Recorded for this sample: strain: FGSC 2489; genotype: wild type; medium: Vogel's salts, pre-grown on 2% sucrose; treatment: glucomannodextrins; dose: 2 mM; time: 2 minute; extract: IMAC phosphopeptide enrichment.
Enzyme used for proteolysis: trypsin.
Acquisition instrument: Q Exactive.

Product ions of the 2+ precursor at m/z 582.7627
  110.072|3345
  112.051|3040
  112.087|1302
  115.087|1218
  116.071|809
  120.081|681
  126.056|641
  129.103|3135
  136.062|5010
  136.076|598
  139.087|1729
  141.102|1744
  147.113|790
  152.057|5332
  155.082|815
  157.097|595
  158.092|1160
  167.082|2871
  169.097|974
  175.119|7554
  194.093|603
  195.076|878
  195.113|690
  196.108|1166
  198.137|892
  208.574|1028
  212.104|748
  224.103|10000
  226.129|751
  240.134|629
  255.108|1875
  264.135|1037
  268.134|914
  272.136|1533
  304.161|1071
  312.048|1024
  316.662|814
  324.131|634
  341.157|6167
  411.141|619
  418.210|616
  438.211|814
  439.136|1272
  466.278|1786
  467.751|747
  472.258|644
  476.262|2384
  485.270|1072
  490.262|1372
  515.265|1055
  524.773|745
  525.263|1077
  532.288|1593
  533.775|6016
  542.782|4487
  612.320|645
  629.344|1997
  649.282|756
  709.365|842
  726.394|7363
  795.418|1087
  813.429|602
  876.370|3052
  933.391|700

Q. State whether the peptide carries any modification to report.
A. Yes. Present: phosphorylation on S3.

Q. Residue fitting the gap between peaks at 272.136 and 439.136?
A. The observed gap, 167.000, agrees with the residue mass of serine (S) with phosphorylation, 166.998.

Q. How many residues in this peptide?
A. It contains 9 residues.

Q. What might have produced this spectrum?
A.
1) DRS(ph)PPPPYR (0.99)

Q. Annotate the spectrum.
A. 175.119 -> y1 +R, 532.288 -> y4 +PPY, 629.344 -> y5 +P, 726.394 -> y6 +P, 272.136 -> b2 +DR, 439.136 -> b3 +S(ph), 158.092 -> y1-NH3, 418.210 -> y3-NH3, 515.265 -> y4-NH3, 612.320 -> y5-NH3, 709.365 -> y6-NH3, 795.418 -> y7-H3PO4, 876.370 -> y7-NH3, 476.262 -> y8-H3PO4++, 255.108 -> b2-NH3, 341.157 -> b3-H3PO4, 438.211 -> b4-H3PO4, 268.134 -> b5-H3PO4++, 316.662 -> b6-H3PO4++, 411.141 -> a3, 533.775 -> p-H3PO4++, 195.113 -> int. PP, 112.087 -> imm(R-NH3), 136.076 -> imm(Y)

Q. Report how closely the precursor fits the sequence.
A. Theory gives m/z 582.7635; the error is then -1.4 ppm.

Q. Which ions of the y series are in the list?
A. y1, y4, y5 and y6.

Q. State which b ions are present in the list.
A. b2 and b3.